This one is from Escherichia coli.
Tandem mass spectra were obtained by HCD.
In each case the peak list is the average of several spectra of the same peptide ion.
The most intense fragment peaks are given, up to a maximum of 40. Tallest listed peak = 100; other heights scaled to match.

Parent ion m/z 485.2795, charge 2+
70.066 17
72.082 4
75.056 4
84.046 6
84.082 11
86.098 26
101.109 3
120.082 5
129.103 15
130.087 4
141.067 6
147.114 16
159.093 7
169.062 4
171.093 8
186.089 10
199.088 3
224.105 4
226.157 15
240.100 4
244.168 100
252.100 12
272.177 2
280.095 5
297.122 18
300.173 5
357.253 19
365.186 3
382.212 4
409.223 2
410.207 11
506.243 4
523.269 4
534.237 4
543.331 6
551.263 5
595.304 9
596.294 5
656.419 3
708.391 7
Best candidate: [Carbamidomethyl]-QQLWIPK (high)
Modifications: carbamidomethylation on the N-terminus
Share of listed intensity explained: 78%
Bonds covered: 6 of 6
Organism: Escherichia coli
Stretches of unproven order: none
Peak labels: 70.066 imm P | 84.046 imm Q-NH3 | 84.082 imm K-NH3 | 86.098 imm L/I | 101.109 imm K | 129.103 y(1)-H2O | 130.087 y(1)-NH3 | 147.114 y(1) | 159.093 imm W | 186.089 b(1) | 226.157 y(2)-H2O | 244.168 y(2) | 272.177 int. LW-CO | 297.122 b(2)-NH3 | 300.173 int. LW | 357.253 y(3) | 409.223 b(3)-H2O | 410.207 b(3)-NH3 | 543.331 y(4) | 595.304 b(4)-H2O | 656.419 y(5) | 708.391 b(5)-H2O